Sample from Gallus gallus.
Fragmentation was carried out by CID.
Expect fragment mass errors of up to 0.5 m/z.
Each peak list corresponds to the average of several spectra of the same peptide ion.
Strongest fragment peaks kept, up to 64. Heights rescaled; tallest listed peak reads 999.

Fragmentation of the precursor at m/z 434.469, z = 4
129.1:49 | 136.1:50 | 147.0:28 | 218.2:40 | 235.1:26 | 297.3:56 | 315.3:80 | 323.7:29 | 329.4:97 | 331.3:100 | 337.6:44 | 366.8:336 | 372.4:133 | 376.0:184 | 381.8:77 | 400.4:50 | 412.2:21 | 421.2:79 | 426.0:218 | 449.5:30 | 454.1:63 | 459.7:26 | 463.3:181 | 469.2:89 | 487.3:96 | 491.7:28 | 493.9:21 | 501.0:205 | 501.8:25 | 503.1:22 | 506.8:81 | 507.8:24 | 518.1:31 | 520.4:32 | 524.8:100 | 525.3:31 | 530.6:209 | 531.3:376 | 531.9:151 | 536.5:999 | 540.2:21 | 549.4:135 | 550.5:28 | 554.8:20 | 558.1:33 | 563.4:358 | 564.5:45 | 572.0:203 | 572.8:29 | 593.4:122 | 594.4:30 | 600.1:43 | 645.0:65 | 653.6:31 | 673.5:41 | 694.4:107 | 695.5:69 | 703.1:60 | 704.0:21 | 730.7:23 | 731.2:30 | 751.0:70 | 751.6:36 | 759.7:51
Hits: {"KFNFHGNC[Carbamidomethyl]HYVLAK": "99%"}
Molecular formula: C80H115N23O19S; Explained intensity: 36%; Backbone bonds with an ion: 8 of 13; Protein's organism: Gallus gallus; Residues the ladder does not order: F4-H5, G6-H9, Y10-V11
Marked peaks: 147.0 is y1 | 218.2 is y2 | 331.3 is y3 | 593.4 is y5 | 531.3 is y9++ | 673.5 is y11++ | 487.3 is y12+++ | 536.5 is y13+++ | 572.0 is b9++ | 469.2 is b11+++ | 506.8 is b12+++ | 136.1 is immonium Y | 594.4 is y5 isotope